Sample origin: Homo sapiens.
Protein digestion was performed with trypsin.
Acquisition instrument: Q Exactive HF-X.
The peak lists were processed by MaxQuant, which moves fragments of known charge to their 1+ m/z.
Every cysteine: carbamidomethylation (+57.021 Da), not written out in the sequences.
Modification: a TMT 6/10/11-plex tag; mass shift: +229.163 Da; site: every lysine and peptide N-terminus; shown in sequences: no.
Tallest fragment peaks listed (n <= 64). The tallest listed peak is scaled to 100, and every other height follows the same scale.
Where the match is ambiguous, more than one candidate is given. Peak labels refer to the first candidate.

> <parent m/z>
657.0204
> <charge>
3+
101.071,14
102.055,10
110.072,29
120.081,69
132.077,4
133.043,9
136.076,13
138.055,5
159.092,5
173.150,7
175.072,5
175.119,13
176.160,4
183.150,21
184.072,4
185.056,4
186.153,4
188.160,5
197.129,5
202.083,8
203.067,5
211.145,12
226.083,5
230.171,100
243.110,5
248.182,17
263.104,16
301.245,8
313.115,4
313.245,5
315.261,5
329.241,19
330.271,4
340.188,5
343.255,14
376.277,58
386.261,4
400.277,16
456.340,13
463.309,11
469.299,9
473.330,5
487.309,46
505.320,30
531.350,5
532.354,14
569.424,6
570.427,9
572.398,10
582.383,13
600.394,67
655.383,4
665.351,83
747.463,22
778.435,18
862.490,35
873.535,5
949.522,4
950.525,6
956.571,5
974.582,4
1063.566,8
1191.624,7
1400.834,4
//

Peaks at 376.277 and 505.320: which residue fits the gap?
Observed 129.043, residue mass 129.043, matched to glutamate (E).

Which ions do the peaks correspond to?
376.277 is y1, 505.320 is y2, 665.351 is y3, 778.435 is y4, 329.241 is b1, 400.277 is b2, 487.309 is b3, 600.394 is b4, 747.463 is b5, 862.490 is b6, 949.522 is b7, 1063.566 is b8, 1191.624 is b9, 469.299 is b3-H2O, 582.383 is b4-H2O, 301.245 is a1, 572.398 is a4, 175.072 is internal DS-CO, 184.072 is internal SN-H2O, 185.056 is internal DS-H2O, 202.083 is internal SN, 203.067 is internal DS, 243.110 is internal NQ, 263.104 is internal FD, 101.071 is Imm-Q, 102.055 is Imm-E, 120.081 is Imm-F, 133.043 is Imm-C(cam), 230.171 is tag ion

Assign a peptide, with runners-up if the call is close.
VASLFDSNQICEK [99%]

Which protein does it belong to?
EPM2A-interacting protein 1 (EPM2AIP1, Q7L775), residues 547 to 559.

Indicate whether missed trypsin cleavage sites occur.
None present.

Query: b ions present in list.
b1, b2, b3, b4, b5, b6, b7, b8 and b9.

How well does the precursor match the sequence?
Calc. m/z 657.0203, error +0.1 ppm.